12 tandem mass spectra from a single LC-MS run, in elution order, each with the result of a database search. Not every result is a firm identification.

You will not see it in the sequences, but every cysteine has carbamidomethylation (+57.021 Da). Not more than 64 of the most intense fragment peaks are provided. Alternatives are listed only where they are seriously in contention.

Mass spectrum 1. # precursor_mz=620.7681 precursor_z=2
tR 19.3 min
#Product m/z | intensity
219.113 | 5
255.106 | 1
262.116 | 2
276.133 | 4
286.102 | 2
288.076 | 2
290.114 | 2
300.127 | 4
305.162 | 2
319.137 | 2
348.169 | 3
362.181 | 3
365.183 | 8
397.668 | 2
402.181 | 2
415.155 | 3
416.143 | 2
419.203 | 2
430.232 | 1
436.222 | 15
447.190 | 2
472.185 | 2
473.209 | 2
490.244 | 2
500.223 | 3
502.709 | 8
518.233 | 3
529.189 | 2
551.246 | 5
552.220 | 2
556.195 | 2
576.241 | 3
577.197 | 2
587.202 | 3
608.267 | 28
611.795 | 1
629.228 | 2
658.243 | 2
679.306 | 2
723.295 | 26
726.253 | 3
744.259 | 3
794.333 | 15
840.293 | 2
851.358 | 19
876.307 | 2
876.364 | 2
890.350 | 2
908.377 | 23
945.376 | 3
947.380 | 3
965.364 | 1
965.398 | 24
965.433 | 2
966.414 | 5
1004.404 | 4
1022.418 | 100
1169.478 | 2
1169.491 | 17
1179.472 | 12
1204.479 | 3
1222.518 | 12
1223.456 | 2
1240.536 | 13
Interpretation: RSMAM[+15.9949]NEEEK
Confidence: tentative
Not ruled out: RSM[+15.9949]AMNEEEK, speculative
Identified fragments for the first candidate: 947.380 [b8-H2O], 965.398 [b8], 1240.536 [precursor]

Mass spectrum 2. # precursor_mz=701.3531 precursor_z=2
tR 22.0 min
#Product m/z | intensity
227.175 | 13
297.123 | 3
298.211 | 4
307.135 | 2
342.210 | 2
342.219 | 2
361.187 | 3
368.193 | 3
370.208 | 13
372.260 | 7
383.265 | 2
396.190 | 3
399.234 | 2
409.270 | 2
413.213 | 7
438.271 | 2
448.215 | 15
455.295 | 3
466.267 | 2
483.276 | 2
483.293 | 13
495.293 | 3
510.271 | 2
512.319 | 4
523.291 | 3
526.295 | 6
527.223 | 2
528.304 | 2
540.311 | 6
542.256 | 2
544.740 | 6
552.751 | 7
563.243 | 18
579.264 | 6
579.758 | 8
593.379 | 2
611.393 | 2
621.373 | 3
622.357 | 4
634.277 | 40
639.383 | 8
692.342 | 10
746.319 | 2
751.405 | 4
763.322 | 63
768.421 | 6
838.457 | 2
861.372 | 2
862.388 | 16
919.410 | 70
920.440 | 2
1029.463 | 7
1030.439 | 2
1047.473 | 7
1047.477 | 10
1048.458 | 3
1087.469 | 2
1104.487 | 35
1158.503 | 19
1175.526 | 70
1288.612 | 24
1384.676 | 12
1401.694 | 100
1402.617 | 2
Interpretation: ILAGQGVEADSGER
Confidence: firm
Modified residues: none | Taxon: Caulobacter vibrioides
Identified fragments: 227.175 [b2], 298.211 [b3], 361.187 [y3], 370.208 [int LAGQ], 448.215 [y4], 455.295 [a5], 466.267 [b5-NH3], 483.293 [b5], 512.319 [a6], 523.291 [b6-NH3], 540.311 [b6], 552.751 [y11²⁺], 563.243 [y5], 579.264 [y12-H2O²⁺], 579.758 [y12-NH3²⁺], 621.373 [b7-H2O], 622.357 [b7-NH3], 634.277 [y6], 639.383 [b7], 692.342 [precursor-H2O²⁺], 751.405 [b8-NH3], 763.322 [y7], 768.421 [b8], 862.388 [y8], 919.410 [y9], 1029.463 [y10-H2O], 1030.439 [y10-NH3], 1047.473 [y10], 1087.469 [y11-NH3], 1104.487 [y11], 1158.503 [y12-NH3], 1175.526 [y12], 1288.612 [y13], 1401.694 [precursor]

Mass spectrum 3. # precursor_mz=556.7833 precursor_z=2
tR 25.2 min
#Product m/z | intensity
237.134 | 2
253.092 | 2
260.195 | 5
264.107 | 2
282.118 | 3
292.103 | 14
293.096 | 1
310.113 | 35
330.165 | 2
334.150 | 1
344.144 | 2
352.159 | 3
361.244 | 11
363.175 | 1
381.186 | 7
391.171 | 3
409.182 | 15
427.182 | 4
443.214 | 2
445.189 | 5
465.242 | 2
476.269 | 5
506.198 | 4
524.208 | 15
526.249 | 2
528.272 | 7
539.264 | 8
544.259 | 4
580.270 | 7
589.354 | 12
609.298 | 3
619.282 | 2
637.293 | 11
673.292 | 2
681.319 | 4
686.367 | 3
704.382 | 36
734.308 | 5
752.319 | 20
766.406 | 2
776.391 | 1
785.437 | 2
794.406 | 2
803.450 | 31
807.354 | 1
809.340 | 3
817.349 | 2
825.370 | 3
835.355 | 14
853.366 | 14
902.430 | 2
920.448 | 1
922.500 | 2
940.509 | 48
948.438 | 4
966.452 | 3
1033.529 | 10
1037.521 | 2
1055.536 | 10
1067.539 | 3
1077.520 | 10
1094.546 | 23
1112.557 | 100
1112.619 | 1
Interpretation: GDHVDLDTLK
Confidence: firm
Modified residues: none | Taxon: Caulobacter vibrioides
Identified fragments: 237.134 [int HV], 253.092 [int DH], 260.195 [y2], 282.118 [a3], 292.103 [b3-H2O], 310.113 [b3], 330.165 [int LDT], 344.144 [int DLD], 352.159 [int DHV], 361.244 [y3], 381.186 [a4], 391.171 [b4-H2O], 409.182 [b4], 443.214 [int VDLD], 445.189 [int DLDT], 465.242 [int HVDL], 476.269 [y4], 506.198 [b5-H2O], 524.208 [b5], 528.272 [y9²⁺], 589.354 [y5], 609.298 [a6], 619.282 [b6-H2O], 637.293 [b6], 686.367 [y6-H2O], 704.382 [y6], 734.308 [b7-H2O], 752.319 [b7], 785.437 [y7-H2O], 803.450 [y7], 825.370 [a8], 835.355 [b8-H2O], 853.366 [b8], 922.500 [y8-H2O], 940.509 [y8], 948.438 [b9-H2O], 966.452 [b9], 1037.521 [y9-H2O], 1055.536 [y9], 1112.557 [precursor]

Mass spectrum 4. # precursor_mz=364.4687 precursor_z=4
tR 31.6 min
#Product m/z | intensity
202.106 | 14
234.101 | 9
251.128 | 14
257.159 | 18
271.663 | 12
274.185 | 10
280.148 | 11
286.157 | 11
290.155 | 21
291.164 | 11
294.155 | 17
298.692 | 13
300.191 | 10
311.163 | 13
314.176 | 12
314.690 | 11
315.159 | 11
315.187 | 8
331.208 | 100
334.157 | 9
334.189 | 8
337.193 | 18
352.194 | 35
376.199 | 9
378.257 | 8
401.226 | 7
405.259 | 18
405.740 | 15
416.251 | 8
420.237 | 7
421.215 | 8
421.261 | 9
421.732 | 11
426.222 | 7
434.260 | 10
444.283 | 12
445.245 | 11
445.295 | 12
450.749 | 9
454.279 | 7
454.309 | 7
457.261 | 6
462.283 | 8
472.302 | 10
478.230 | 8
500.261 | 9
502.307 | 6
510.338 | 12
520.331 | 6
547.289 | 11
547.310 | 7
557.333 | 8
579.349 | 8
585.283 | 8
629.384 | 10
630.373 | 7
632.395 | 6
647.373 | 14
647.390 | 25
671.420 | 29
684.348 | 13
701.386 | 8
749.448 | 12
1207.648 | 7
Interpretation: TLHPVVHGGLLGVR
Confidence: good
Modified residues: none | Taxon: Caulobacter vibrioides
Identified fragments: 257.159 [y2-NH3], 274.185 [y2], 294.155 [int VHG], 315.187 [b6-H2O²⁺], 331.208 [y3], 334.189 [b3-H2O], 352.194 [b3], 454.279 [y9²⁺], 629.384 [b6-H2O], 647.390 [b6], 671.420 [y7]

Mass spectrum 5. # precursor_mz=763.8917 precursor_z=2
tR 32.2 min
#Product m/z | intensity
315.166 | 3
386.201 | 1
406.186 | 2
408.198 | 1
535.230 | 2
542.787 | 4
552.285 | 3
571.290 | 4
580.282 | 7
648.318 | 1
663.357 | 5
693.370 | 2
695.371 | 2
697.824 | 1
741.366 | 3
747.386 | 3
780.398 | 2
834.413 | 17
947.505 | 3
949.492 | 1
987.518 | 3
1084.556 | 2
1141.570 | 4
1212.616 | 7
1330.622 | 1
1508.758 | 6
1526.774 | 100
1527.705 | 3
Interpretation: SNLAGHLSVLEACR
Confidence: firm
Modified residues: only the fixed ones | Taxon: Caulobacter vibrioides
Identified fragments: 315.166 [b3], 386.201 [b4], 406.186 [y3], 535.230 [y4], 542.787 [y9²⁺], 552.285 [b11-H2O²⁺], 571.290 [y10²⁺], 580.282 [b6], 648.318 [y5], 663.357 [y12²⁺], 693.370 [b7], 747.386 [y6], 780.398 [b8], 834.413 [y7], 947.505 [y8], 1084.556 [y9], 1141.570 [y10], 1212.616 [y11], 1526.774 [precursor]

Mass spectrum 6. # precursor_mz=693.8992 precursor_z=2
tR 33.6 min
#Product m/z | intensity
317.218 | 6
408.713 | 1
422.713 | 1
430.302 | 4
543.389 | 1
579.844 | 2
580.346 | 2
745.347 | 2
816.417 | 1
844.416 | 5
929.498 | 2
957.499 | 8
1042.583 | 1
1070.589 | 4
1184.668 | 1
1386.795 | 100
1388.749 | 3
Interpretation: LDRDTSGVLLLGK
Confidence: good
Modified residues: none | Taxon: Caulobacter vibrioides
Identified fragments: 317.218 [y3], 422.713 [b8²⁺], 430.302 [y4], 543.389 [y5], 579.844 [y11²⁺], 580.346 [y11²⁺ 13C], 745.347 [b7], 816.417 [a8], 844.416 [b8], 957.499 [b9], 1042.583 [a10], 1070.589 [b10], 1386.795 [precursor]

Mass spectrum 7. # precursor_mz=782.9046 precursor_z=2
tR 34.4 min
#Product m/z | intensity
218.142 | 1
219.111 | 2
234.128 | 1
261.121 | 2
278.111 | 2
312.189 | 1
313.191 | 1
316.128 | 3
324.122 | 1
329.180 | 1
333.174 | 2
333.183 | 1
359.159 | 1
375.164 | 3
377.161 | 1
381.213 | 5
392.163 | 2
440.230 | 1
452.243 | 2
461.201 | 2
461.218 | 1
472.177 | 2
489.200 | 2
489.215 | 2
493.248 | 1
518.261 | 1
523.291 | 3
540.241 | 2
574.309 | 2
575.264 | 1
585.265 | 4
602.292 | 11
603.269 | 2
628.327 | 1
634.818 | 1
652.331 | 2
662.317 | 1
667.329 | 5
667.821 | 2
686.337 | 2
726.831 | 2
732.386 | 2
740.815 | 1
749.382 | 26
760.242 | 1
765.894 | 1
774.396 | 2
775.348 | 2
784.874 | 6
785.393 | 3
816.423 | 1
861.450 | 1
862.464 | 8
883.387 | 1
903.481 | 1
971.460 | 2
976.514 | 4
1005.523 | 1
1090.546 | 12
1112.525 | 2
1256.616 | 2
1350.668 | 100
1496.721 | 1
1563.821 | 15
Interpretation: TLPYNNLPEAAYAK
Confidence: firm
Modified residues: none | Taxon: Caulobacter vibrioides
Identified fragments: 261.121 [int PY], 278.111 [int YN], 312.189 [b3], 375.164 [int PYN], 381.213 [y3], 452.243 [y4], 523.291 [y5], 602.292 [int PYNNL], 652.331 [y6], 667.329 [y12-NH3²⁺], 732.386 [y13²⁺], 749.382 [y7], 774.396 [precursor-NH3²⁺], 816.423 [b7], 862.464 [y8], 976.514 [y9], 1090.546 [y10], 1350.668 [y12]

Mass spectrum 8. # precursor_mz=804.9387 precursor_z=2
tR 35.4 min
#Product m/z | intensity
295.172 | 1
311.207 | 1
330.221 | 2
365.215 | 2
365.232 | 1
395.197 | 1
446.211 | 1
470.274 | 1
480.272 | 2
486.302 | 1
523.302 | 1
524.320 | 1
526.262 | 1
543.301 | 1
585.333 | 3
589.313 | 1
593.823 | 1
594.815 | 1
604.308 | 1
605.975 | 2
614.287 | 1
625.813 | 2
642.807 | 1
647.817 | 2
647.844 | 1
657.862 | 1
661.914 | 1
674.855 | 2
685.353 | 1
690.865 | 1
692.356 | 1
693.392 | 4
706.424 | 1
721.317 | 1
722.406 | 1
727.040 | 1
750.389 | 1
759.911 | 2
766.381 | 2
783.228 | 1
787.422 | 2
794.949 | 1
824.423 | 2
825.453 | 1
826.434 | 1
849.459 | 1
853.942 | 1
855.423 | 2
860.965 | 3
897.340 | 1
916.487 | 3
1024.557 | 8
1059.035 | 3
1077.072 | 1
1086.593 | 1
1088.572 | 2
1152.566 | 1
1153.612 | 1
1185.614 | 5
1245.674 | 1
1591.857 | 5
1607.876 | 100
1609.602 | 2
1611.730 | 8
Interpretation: KVTQGASLMAVSAFAK
Confidence: good
Modified residues: none | Taxon: Caulobacter vibrioides
Identified fragments: 311.207 [b3-H2O], 365.215 [y3], 585.333 [b6], 693.392 [y7], 824.423 [y8], 916.487 [b9], 1024.557 [y10], 1086.593 [b11]

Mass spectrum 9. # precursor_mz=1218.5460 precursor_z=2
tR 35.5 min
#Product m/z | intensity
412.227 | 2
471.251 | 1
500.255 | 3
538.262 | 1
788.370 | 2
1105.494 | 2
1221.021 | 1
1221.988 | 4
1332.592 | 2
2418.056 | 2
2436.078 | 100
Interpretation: EAQGLGYAEADPTMDVGGFDAGHK
Confidence: tentative
Identified fragments: 412.227 [y4], 538.262 [b6-H2O], 788.370 [y8], 1105.494 [b11], 2436.078 [precursor]

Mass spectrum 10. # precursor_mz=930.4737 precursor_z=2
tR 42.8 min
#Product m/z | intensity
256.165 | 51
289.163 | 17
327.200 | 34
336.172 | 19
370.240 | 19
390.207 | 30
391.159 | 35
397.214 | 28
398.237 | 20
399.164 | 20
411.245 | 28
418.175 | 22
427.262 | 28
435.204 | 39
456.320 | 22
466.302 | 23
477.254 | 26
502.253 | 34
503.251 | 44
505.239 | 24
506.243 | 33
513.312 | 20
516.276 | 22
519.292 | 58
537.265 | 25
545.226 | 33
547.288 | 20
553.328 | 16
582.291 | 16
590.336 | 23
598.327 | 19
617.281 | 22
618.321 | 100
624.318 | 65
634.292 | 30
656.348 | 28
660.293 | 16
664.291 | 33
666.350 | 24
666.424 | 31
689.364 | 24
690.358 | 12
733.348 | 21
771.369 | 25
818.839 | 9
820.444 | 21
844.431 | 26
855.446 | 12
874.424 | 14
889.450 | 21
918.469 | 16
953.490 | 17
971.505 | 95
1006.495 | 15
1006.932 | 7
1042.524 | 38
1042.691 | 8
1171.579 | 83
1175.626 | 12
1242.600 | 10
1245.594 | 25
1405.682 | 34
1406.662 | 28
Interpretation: ALAAAGYAEAVTFSFTNR
Confidence: good
Modified residues: none | Taxon: Caulobacter vibrioides
Identified fragments: 256.165 [b3], 289.163 [y2], 327.200 [b4], 390.207 [y3], 398.237 [b5], 618.321 [b7], 624.318 [y5], 689.364 [b8], 771.369 [y6], 889.450 [b10], 953.490 [y8-H2O], 971.505 [y8], 1042.524 [y9], 1171.579 [y10], 1242.600 [y11], 1405.682 [y12]

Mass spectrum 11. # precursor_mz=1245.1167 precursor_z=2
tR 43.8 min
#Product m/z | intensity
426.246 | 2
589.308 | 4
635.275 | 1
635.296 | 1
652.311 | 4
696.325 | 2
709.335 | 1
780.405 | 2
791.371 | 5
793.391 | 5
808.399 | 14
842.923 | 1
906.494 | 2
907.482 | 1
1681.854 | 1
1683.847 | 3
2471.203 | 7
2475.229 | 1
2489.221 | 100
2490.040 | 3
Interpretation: IGGYNFGVPTYNNSVIGFYGPPR
Confidence: good
Modified residues: none | Taxon: Caulobacter vibrioides
Identified fragments: 426.246 [y4], 589.308 [y5], 635.275 [b6-NH3], 652.311 [b6], 709.335 [b7], 780.405 [a8], 791.371 [b8-NH3], 793.391 [y7], 808.399 [b8], 906.494 [y8], 1681.854 [y15], 2489.221 [precursor]

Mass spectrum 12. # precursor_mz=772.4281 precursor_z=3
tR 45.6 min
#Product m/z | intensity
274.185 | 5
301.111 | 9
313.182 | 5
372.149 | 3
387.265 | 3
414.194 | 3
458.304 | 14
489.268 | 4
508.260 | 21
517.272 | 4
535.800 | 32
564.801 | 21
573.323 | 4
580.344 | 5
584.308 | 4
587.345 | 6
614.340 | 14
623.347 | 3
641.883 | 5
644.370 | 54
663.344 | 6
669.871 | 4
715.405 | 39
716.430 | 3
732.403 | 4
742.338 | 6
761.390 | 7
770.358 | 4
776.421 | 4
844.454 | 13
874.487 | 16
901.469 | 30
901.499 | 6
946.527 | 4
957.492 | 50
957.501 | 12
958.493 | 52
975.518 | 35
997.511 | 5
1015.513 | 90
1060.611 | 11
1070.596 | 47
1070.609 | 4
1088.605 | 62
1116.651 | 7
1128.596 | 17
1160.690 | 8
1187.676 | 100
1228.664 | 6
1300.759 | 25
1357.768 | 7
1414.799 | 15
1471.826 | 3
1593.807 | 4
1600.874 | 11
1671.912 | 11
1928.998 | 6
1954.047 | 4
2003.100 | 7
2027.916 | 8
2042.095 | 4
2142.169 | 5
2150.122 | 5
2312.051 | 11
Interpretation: AAGLPDHVLTIVIGGGEAGEALVR
Confidence: firm
Modified residues: none | Taxon: Caulobacter vibrioides
Identified fragments: 274.185 [y2], 301.111 [int GGGE], 313.182 [b4], 387.265 [y3], 458.304 [y4], 508.260 [y11²⁺], 535.800 [b11-H2O²⁺], 564.801 [y12²⁺], 587.345 [y5], 614.340 [y13²⁺], 641.883 [b13-H2O²⁺], 644.370 [y6], 663.344 [int PDHVLT], 715.405 [y7], 761.390 [b8], 844.454 [y8], 874.487 [b9], 901.469 [y9], 957.501 [b10-H2O], 958.493 [y10], 975.518 [b10], 997.511 [y11-H2O], 1015.513 [y11], 1060.611 [a11], 1070.596 [b11-H2O], 1088.605 [b11], 1128.596 [y12], 1187.676 [b12], 1300.759 [b13], 1357.768 [b14], 1414.799 [b15], 1471.826 [b16], 1600.874 [b17], 1671.912 [b18], 1928.998 [b21], 2003.100 [y20], 2042.095 [b22]

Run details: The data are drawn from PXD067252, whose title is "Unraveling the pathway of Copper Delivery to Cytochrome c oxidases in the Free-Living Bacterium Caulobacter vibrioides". Organism of origin: Caulobacter vibrioides NA1000. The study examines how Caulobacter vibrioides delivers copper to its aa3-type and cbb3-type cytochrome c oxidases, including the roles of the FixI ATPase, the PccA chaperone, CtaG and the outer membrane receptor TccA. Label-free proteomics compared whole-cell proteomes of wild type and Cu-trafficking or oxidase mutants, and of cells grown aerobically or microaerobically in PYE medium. Recorded for this sample: strain: NA1000; material: whole cells. The proteins underwent trypsin digestion. Data acquired on timsTOF Pro.